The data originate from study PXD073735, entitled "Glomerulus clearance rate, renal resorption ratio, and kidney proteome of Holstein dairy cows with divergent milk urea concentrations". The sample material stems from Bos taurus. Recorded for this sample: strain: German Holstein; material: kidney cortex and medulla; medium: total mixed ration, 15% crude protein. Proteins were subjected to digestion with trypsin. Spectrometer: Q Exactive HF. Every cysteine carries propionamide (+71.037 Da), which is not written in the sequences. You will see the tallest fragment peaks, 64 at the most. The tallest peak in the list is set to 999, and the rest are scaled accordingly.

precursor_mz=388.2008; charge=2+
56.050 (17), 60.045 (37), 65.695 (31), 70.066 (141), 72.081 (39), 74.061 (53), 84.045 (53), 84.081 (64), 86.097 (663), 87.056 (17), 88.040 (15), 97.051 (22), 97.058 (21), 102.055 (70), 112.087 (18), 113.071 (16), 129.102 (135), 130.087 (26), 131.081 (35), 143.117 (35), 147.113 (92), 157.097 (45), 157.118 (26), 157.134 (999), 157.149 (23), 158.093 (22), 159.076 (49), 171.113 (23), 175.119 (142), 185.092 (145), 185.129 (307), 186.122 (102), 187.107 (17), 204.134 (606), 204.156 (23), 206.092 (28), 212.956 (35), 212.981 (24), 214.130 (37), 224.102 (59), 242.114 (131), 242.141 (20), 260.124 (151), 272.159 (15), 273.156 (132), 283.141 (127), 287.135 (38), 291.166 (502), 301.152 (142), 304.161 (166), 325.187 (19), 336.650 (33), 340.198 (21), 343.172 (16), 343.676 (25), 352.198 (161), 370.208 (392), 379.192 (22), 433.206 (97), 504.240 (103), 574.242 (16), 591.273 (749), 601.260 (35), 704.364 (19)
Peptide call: ALSAEER
Conf.: 99%
Modified residues: none
Calculated monoisotopic mass: 774.3872 Da
Cleavages seen: 6 of 6
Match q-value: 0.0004
From protein: 5-formyltetrahydrofolate cyclo-ligase (MTHFS, Q1RMT3)
Position in protein: 24-30
Species: Bos taurus
Fragment ions:
56.050 17 ?
60.045 37 imm. S
65.695 31 ?
70.066 141 ?
72.081 39 ?
74.061 53 ?
84.045 53 imm. E-H2O
84.081 64 ?
86.097 663 imm. L/I
87.056 17 ?
88.040 15 ?
97.051 22 ?
97.058 21 ?
102.055 70 imm. E
112.087 18 imm. R-NH3
113.071 16 ?
129.102 135 ?
130.087 26 ?
131.081 35 SA-CO internal
143.117 35 ?
147.113 92 ?
157.097 45 ?
157.118 26 ?
157.134 999 a2
157.149 23 ?
158.093 22 y1-NH3
159.076 49 SA internal
171.113 23 ?
175.119 142 y1
185.092 145 ?
185.129 307 b2
186.122 102 ?
187.107 17 ?
204.134 606 ?
204.156 23 ?
206.092 28 ?
212.956 35 ?
212.981 24 ?
214.130 37 ?
224.102 59 ?
242.114 131 ?
242.141 20 ?
260.124 151 ?
272.159 15 b3
273.156 132 ?
283.141 127 ?
287.135 38 y2-NH3
291.166 502 ?
301.152 142 ?
304.161 166 y2
325.187 19 b4-H2O
336.650 33 ?
340.198 21 ?
343.172 16 ?
343.676 25 y6-H2O 2+
352.198 161 ?
370.208 392 ?
379.192 22 p-H2O 2+
433.206 97 y3
504.240 103 y4
574.242 16 y5-NH3
591.273 749 y5
601.260 35 ?
704.364 19 y6